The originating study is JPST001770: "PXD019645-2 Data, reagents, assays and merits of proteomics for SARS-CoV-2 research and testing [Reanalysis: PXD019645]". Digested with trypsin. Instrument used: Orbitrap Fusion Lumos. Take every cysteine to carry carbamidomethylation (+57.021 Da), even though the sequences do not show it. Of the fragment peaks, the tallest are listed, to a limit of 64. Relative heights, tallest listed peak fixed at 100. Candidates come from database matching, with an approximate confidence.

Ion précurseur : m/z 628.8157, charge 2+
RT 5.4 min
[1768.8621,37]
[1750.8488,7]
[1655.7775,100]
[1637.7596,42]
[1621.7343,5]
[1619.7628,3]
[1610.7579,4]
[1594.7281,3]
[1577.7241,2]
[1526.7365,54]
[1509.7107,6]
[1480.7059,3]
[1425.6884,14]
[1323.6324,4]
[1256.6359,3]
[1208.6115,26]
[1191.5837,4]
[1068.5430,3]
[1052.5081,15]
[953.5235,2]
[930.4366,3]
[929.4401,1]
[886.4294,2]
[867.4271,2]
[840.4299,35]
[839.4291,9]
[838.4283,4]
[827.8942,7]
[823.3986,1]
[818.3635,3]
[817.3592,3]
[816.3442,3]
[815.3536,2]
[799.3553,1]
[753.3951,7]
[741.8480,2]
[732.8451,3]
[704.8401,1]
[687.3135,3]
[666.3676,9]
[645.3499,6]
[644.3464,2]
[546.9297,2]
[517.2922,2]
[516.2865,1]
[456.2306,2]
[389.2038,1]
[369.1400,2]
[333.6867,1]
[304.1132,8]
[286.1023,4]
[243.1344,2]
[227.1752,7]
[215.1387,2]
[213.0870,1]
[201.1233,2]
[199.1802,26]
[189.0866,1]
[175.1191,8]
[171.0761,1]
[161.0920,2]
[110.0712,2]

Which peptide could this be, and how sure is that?
* TSDISSPIGSHR - 99%

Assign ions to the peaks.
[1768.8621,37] n/a
[1750.8488,7] n/a
[1655.7775,100] n/a
[1637.7596,42] n/a
[1621.7343,5] n/a
[1619.7628,3] n/a
[1610.7579,4] n/a
[1594.7281,3] n/a
[1577.7241,2] n/a
[1526.7365,54] n/a
[1509.7107,6] n/a
[1480.7059,3] n/a
[1425.6884,14] n/a
[1323.6324,4] n/a
[1256.6359,3] n/a
[1208.6115,26] n/a
[1191.5837,4] n/a
[1068.5430,3] y10
[1052.5081,15] n/a
[953.5235,2] y9
[930.4366,3] n/a
[929.4401,1] n/a
[886.4294,2] n/a
[867.4271,2] n/a
[840.4299,35] y8
[839.4291,9] n/a
[838.4283,4] n/a
[827.8942,7] n/a
[823.3986,1] y8-NH3
[818.3635,3] n/a
[817.3592,3] n/a
[816.3442,3] n/a
[815.3536,2] n/a
[799.3553,1] n/a
[753.3951,7] y7
[741.8480,2] n/a
[732.8451,3] n/a
[704.8401,1] n/a
[687.3135,3] n/a
[666.3676,9] y6
[645.3499,6] n/a
[644.3464,2] n/a
[546.9297,2] n/a
[517.2922,2] n/a
[516.2865,1] n/a
[456.2306,2] y4
[389.2038,1] n/a
[369.1400,2] n/a
[333.6867,1] y6^2
[304.1132,8] b3
[286.1023,4] b3-H2O
[243.1344,2] n/a
[227.1752,7] n/a
[215.1387,2] n/a
[213.0870,1] n/a
[201.1233,2] n/a
[199.1802,26] n/a
[189.0866,1] b2
[175.1191,8] y1
[171.0761,1] b2-H2O
[161.0920,2] a2
[110.0712,2] immonium H